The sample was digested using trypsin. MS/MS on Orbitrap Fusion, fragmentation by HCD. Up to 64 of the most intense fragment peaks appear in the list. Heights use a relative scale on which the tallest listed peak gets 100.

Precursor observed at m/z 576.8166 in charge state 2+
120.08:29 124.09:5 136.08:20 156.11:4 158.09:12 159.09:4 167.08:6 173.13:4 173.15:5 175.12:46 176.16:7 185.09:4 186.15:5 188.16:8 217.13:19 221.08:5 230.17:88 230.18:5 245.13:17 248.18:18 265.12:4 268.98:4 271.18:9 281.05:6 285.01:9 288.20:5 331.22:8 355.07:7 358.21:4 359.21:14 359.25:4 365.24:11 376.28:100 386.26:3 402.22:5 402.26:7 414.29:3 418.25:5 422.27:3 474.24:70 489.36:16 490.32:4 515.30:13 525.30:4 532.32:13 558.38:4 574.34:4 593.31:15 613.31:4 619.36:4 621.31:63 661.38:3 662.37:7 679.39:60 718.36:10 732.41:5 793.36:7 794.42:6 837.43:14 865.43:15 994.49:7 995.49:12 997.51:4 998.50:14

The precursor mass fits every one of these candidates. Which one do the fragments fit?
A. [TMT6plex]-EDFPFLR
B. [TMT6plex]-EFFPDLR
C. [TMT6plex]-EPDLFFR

A, peptide [TMT6plex]-EDFPFLR. Matched b and y ions per candidate: 10 for A, 5 for B and 3 for C.

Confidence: high
Marked peaks:
120.08	immonium F
158.09	y1-NH3
175.12	y1
217.13	FP-CO internal
230.17	cleaved tag
245.13	FP internal
271.18	y2-NH3
288.20	y2
331.22	a1
358.21	PFL internal
359.21	b1
418.25	y3-NH3
474.24	b2
515.30	y4-NH3
532.32	y4
593.31	a3
621.31	b3
662.37	y5-NH3
679.39	y5
718.36	b4
794.42	y6
837.43	a5
865.43	b5